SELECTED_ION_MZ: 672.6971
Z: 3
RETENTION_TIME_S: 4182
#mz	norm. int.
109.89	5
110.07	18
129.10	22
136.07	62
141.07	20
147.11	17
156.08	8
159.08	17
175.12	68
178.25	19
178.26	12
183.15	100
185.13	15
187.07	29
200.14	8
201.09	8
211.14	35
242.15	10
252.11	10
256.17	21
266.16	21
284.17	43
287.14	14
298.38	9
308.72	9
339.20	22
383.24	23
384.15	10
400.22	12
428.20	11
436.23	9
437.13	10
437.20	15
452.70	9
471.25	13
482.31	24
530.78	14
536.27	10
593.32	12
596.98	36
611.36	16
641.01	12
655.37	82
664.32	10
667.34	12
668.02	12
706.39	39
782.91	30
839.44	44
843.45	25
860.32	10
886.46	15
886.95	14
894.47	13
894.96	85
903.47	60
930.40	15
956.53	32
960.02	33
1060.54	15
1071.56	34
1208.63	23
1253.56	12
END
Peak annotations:
110.07 → H immonium
136.07 → Y immonium
141.07 → int. GT-H2O
159.08 → int. GT
183.15 → a2
211.14 → b2
242.15 → int. IQ
266.16 → int. KH
339.20 → b3
437.20 → y4
530.78 → b9++
706.39 → y6
782.91 → y13++
839.44 → y14++
843.45 → y7
894.47 → y15-H2O++
894.96 → y15-NH3++
903.47 → y15++
956.53 → y8
960.02 → y16++
1060.54 → b9
1071.56 → y9
1208.63 → y10
Peptide call: PIQLNNKHDLHLRPGTY - 0.99
Elemental formula: C90H142N28O25 | Calculated mass: 2015.0701 Da | Share of listed intensity explained: 52% | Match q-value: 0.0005 | Termini: one end was not made by the enzyme

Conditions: Recorded for this sample: organism: Saccharomyces cerevisiae. The proteins underwent trypsin digestion. Fragmentation = HCD.